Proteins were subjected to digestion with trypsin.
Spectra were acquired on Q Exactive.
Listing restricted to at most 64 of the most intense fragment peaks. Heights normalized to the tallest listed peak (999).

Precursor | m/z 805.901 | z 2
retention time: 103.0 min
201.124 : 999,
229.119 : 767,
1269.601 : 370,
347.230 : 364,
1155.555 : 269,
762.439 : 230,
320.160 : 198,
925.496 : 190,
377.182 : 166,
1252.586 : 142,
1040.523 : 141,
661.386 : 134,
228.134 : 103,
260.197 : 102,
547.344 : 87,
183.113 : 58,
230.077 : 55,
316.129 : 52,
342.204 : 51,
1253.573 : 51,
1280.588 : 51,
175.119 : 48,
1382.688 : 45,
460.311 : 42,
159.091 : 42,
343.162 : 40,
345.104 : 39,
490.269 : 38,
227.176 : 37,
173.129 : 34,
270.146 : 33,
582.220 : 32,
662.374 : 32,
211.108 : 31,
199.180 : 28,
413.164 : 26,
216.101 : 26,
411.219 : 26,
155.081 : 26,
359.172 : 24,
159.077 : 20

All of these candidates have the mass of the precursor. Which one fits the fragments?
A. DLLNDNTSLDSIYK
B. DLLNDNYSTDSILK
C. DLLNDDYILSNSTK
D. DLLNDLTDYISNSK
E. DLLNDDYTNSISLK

E, that is, DLLNDDYTNSISLK.

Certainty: confident
Peak assignments:
ion	m/z
a2	201.124
b2	229.119
y11	1269.601
y3	347.230
y10	1155.555
y7	762.439
y8	925.496
y11-17	1252.586
y9	1040.523
y6	661.386
int(LN)	228.134
y2	260.197
y5	547.344
int(ND)	230.077
b3	342.204
y12	1382.688
y4	460.311
int(LND)	343.162
int(NDD)	345.104
int(LL)	227.176
b2-18	211.108
int(LL-28)	199.180